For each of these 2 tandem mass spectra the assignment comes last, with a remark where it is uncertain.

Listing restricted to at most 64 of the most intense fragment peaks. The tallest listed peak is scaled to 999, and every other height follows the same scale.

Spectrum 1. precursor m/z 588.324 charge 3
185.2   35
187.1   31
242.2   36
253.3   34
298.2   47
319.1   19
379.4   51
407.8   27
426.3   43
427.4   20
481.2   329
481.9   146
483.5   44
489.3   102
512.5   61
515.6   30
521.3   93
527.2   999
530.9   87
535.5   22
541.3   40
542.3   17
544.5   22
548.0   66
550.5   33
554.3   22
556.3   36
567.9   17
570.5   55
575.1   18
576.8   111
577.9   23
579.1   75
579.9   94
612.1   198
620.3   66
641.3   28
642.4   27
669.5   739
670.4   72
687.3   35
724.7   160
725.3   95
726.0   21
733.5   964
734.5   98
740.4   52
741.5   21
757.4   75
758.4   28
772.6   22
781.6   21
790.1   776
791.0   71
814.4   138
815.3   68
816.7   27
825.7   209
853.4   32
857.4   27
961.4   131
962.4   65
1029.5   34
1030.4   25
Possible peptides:
1. LAIQN(+0.98)GAAGIIVSNHGAR | 90%
Formula: C75H127N25O24
Share of listed intensity explained: 63%
Protein: (S)-2-hydroxy-acid oxidase (KP509_30G034800, A0A8T2R368)
Marked peaks: 527.2: y16^3, 733.5: y15^2, 790.1: y16^2, 669.5: y14^2 or b7, 825.7: y17^2, 612.1: y13^2, 724.7: y15-H2O^2 or y15-NH3^2, 489.3: y15^3, 521.3: y16-H2O^3 or y16-NH3^3, 548.0: y11^2, 298.2: b3, 426.3: b4, 541.3: b5, 185.2: b2, 853.4: y8, 641.3: y6, 554.3: y5, 542.3: b5 isotope

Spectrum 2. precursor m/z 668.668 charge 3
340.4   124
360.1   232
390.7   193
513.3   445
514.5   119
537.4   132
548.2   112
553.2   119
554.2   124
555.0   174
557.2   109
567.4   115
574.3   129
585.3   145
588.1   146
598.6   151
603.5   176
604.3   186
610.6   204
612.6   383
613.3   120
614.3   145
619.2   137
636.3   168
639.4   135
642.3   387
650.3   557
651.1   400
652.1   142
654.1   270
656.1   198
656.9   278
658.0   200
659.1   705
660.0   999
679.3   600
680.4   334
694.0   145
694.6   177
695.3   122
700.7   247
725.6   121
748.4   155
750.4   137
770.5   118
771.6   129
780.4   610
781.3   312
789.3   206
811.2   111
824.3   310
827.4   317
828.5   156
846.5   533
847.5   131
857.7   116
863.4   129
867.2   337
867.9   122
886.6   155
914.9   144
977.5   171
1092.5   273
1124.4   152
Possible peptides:
1. GVNPWIEVDGGVTPSNAYK isolated at M+1 | 80%
Marked peaks: 780.4: y7, 679.3: y6, 612.6: b12^2, 867.2: y16^2, 680.4: y6 isotope, 781.3: y7 isotope, 604.3: y12^2, 603.5: b12-H2O^2, 555.0: y11^2, 1124.4: b11, 725.6: y14^2

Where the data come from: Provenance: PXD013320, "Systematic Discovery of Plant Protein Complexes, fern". Organism: Ceratopteris richardii. The sample was digested using trypsin. The data come from Orbitrap Fusion. Low-resolution MS/MS; allow 0.5 m/z on fragment masses.